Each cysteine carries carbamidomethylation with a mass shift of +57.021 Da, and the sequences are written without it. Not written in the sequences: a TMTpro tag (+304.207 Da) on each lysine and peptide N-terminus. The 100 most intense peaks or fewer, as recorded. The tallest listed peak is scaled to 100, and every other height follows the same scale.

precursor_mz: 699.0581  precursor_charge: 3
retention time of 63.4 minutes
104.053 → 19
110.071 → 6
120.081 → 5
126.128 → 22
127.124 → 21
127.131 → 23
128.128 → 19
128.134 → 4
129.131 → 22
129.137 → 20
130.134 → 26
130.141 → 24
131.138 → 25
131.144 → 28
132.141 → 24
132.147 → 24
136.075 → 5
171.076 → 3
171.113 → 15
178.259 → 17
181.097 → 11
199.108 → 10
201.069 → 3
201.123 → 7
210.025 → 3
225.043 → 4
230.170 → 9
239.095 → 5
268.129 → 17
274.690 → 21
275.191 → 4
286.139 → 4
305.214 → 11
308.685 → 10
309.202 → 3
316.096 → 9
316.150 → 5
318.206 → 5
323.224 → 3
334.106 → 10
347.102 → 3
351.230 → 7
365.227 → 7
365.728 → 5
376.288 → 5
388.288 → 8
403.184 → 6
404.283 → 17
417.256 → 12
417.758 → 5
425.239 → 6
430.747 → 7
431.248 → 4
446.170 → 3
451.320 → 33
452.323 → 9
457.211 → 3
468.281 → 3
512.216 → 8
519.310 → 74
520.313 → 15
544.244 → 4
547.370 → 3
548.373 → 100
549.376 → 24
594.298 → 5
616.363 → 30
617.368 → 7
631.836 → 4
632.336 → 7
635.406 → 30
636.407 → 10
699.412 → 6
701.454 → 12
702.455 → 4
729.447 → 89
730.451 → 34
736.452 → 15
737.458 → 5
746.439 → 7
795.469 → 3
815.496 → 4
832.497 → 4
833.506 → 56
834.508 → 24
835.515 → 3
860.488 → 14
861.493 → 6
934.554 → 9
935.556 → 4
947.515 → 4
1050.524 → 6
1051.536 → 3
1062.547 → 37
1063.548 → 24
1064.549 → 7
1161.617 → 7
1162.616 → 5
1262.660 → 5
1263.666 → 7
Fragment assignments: y2 (548.373) | b4 (729.447) | b2 (519.310) | y5 (833.506) | b7 (1062.547) | b4 M+1 (730.451) | y1 (451.320) | b3 (616.363) | y3 (635.406) | tag reporter (131.144) | tag reporter (130.134) | tag reporter (131.138) | tag reporter (132.141) | tag reporter (130.141) | y2 M+1 (549.376) | b7 M+1 (1063.548) | y5 M+1 (834.508) | tag reporter (132.147) | tag reporter (127.131) | tag reporter (129.131) | tag reporter (126.128) | tag reporter (127.124) | y2^2 (274.690) | tag reporter (129.137) | immonium M (104.053) | tag reporter (128.128) | b1 (404.283) | internal PTS-H2O (268.129) | internal TP-CO (171.113) | b2 M+1 (520.313) | y4 (736.452) | b5 (860.488) | y5^2 (417.256) | a4 (701.454) | internal TP-H2O (181.097) | intact tag (305.214) | internal TP (199.108) | y3 M+1 (636.407) | internal MSD (334.106) | y6 (934.554) | y1 M+1 (452.323) | internal MSD-H2O (316.096) | b3 M+1 (617.368) | b8 (1161.617) | internal VT (201.123) | b7 M+2 (1064.549) | b5 M+1 (861.493) | internal SDVT (403.184) | y5^2 M+1 (417.758) | y3^2 (318.206) | y4 M+1 (737.458) | a1 (376.288) | internal DVT (316.150) | b8 M+1 (1162.616) | b9 (1262.660) | internal PTS (286.139) | a4 M+1 (702.455) | b6 (947.515) | y6 M+1 (935.556) | y5-H2O (815.496) | tag reporter (128.134) | internal PIMSD (544.244) | a5 (832.497) | y2^2 M+1 (275.191) | internal DPIM (457.211) | y5 M+2 (835.515) | y3-H2O^2 (309.202)
Putative peptide: VDPIMSDVTPTSPK
Posterior probability: 0.99
Next best: n/a
PTMs: only the fixed ones | Calculated monoisotopic mass: 2094.1528 Da | Precursor error: -0.2 ppm | Intensity explained: 86% | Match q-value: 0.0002 | Protein: Nascent polypeptide-associated complex subunit alpha, muscle-specific form (Naca, P70670) | Location: 811-824 | Observed mass: 2094.152 Da | Order not fixed by the main ion series: none

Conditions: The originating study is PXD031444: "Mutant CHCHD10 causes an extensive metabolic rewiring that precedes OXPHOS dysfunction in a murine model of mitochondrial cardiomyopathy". Organism: Mus musculus. Conditions of this sample: material: heart. Peptides were generated by digestion with trypsin. Mass spectrometer: Orbitrap Fusion Lumos. Fragmentation method: HCD.